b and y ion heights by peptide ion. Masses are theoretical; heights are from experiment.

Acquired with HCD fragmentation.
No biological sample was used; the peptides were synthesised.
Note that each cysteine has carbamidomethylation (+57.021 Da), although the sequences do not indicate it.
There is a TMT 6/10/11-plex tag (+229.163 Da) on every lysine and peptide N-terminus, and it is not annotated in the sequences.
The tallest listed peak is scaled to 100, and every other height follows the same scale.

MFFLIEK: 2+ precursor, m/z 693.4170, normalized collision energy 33
```text
[361.211,100.0%] "b1"
[376.276,71.0%] "y1"
[505.318,68.0%] "y2"
[508.279,65.0%] "b2"
[618.402,72.0%] "y3"
[655.348,63.0%] "b3"
[731.486,53.0%] "y4"
[768.432,63.0%] "b4"
[878.555,45.0%] "y5"
[881.516,37.0%] "b5"
[1010.558,23.0%] "b6"
[1025.623,44.0%] "y6"
```

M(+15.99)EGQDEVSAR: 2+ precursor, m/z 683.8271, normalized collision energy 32
```text
[175.119,41.7%] "y1"
[377.206,16.7%] "b1"
[432.257,41.7%] "y4"
[506.248,16.7%] "b2"
[561.299,100.0%] "y5"
[676.326,50.0%] "y6"
[806.355,41.7%] "b5"
[861.406,33.3%] "y8"
[935.398,25.0%] "b6"
[990.449,25.0%] "y9"
[1034.466,8.3%] "b7"
```

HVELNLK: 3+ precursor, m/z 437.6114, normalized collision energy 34
```text
[184.118,8.0%] "b1++"
[233.652,13.0%] "b2++"
[245.184,2.0%] "y2++"
[298.174,65.0%] "b3++"
[354.716,19.0%] "b4++"
[367.229,95.0%] "b1"
[376.276,100.0%] "y1"
[411.737,13.0%] "b5++"
[466.298,37.0%] "b2"
[468.279,2.0%] "b6++"
[489.360,49.0%] "y2"
[595.340,67.0%] "b3"
[603.403,40.0%] "y3"
[708.424,11.0%] "b4"
[716.487,9.0%] "y4"
[822.467,8.0%] "b5"
[845.529,1.0%] "y5"
```

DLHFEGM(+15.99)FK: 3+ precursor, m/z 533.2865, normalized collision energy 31
```text
[298.174,98.0%] "b3++"
[335.693,4.0%] "y3++"
[345.197,22.0%] "b1"
[371.708,38.0%] "b4++"
[376.276,41.0%] "y1"
[436.229,75.0%] "b5++"
[458.281,40.0%] "b2"
[464.740,49.0%] "b6++"
[502.260,8.0%] "y6++"
[523.344,59.0%] "y2"
[538.258,27.0%] "b7++"
[570.789,3.0%] "y7++"
[595.340,100.0%] "b3"
[611.792,3.0%] "b8++"
[627.331,5.0%] "y8++"
[670.380,9.0%] "y3"
[727.401,39.0%] "y4"
[742.409,9.0%] "b4"
[856.444,19.0%] "y5"
[871.451,5.0%] "b5"
[928.473,3.0%] "b6"
[1003.512,6.0%] "y6"
```

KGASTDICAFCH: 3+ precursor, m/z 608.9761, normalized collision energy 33
```text
[156.077,90.0%] "y1"
[294.218,2.0%] "b1++"
[316.107,31.0%] "y2"
[358.247,4.0%] "b3++"
[401.763,3.0%] "b4++"
[452.287,3.0%] "b5++"
[463.176,5.0%] "y3"
[509.800,100.0%] "b6++"
[534.213,4.0%] "y4"
[566.342,43.0%] "b7++"
[587.428,2.0%] "b1"
[646.358,81.0%] "b8++"
[681.876,88.0%] "b9++"
[694.244,2.0%] "y5"
[755.410,20.0%] "b10++"
[807.328,3.0%] "y6"
[835.426,12.0%] "b11++"
[1018.593,5.0%] "b6"
[1131.677,4.0%] "b7"
[1291.708,1.0%] "b8"
[1362.745,2.0%] "b9"
```

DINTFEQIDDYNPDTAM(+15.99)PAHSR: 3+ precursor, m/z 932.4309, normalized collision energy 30
```text
[175.119,12.5%] "y1"
[262.151,15.6%] "y2"
[345.197,11.5%] "b1"
[399.210,12.5%] "y3"
[443.714,5.2%] "y8++"
[458.281,16.7%] "b2"
[549.753,37.5%] "y10++"
[567.300,90.6%] "y5"
[572.324,29.2%] "b3"
[606.775,10.4%] "y11++"
[673.372,84.4%] "b4"
[714.335,10.4%] "y6"
[785.372,9.4%] "y7"
[820.440,68.8%] "b5"
[886.420,28.1%] "y8"
[949.483,90.6%] "b6"
[1001.447,12.5%] "y9"
[1077.541,100.0%] "b7"
[1098.500,77.1%] "y10"
[1190.625,16.7%] "b8"
[1212.543,13.5%] "y11"
[1305.652,19.8%] "b9"
[1420.679,42.7%] "b10"
[1583.743,13.5%] "b11"
[1697.786,14.6%] "b12"
```